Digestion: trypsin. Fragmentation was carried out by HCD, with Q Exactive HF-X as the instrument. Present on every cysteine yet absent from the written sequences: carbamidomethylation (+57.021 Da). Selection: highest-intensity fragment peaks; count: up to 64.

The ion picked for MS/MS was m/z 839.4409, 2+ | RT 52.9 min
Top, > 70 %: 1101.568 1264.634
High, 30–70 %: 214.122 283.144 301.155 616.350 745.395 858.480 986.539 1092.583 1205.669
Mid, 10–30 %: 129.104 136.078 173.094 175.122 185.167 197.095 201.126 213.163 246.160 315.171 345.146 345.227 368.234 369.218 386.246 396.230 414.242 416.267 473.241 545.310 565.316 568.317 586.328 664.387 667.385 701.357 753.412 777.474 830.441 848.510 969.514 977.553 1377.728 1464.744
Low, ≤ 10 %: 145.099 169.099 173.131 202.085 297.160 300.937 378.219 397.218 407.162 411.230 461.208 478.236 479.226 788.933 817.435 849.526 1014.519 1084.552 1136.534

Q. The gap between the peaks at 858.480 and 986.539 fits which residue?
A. Observed 128.059, residue mass 128.059, matched to glutamine (Q).

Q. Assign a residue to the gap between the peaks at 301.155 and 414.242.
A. Observed difference: 113.087. Matching residue: leucine or isoleucine (L/I). Residue mass: 113.084.

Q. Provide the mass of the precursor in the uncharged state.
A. Neutral mass = 2 × (m/z − 1.00728) = 1676.867 Da.

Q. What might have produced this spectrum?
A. VNSLYDQLEAEAVAR (very strong, 99%)

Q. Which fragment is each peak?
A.
- 136.078: immonium Y
- 173.131: internal SL-CO
- 175.122: y1
- 197.095: b2-NH3
- 201.126: internal SL
- 202.085: internal NS
- 214.122: b2
- 246.160: y2
- 283.144: b3-H2O
- 297.160: internal NSL-H2O
- 301.155: b3
- 315.171: internal NSL
- 345.227: y3
- 386.246: a4
- 396.230: b4-H2O
- 397.218: b4-NH3
- 407.162: internal YDQ
- 414.242: b4
- 416.267: y4
- 478.236: internal NSLY
- 545.310: y5
- 616.350: y6
- 745.395: y7
- 858.480: y8
- 969.514: y9-NH3
- 986.539: y9
- 1084.552: y10-NH3
- 1101.568: y10
- 1264.634: y11
- 1377.728: y12
- 1464.744: y13
Probable second peptide in the scan: TAGDKLDEAIVNYIR [z=2] - b2 173.094, b4 345.146, b5 473.241, y4 565.316, b6 586.328, y5 664.387, b7 701.357, y6 777.474, y7 848.510, y8 977.553, b10 1014.519, y9 1092.583, y10 1205.669